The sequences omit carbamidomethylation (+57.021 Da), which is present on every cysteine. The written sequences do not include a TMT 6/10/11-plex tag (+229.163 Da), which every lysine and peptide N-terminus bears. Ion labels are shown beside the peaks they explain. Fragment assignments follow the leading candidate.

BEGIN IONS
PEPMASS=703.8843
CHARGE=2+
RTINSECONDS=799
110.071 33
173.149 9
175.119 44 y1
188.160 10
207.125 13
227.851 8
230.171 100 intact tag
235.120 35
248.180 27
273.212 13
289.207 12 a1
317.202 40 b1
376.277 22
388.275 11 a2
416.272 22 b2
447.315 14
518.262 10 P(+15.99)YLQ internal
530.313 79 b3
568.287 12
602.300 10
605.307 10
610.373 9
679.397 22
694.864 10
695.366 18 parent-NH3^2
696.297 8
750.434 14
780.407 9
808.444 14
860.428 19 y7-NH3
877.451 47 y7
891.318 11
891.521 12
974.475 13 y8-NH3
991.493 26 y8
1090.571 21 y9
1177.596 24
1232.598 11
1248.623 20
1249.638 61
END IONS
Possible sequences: {"SVNP(+15.99)YLQGQR": "outside chance"}
Precursor neutral mass: 1405.754 Da

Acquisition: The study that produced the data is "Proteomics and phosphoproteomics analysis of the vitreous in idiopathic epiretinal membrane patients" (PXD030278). The sample was obtained from Homo sapiens. Experimental condition: material: vitreous humor. The digesting enzyme was trypsin. Spectra were acquired by HCD fragmentation; the instrument was Orbitrap Exploris 480.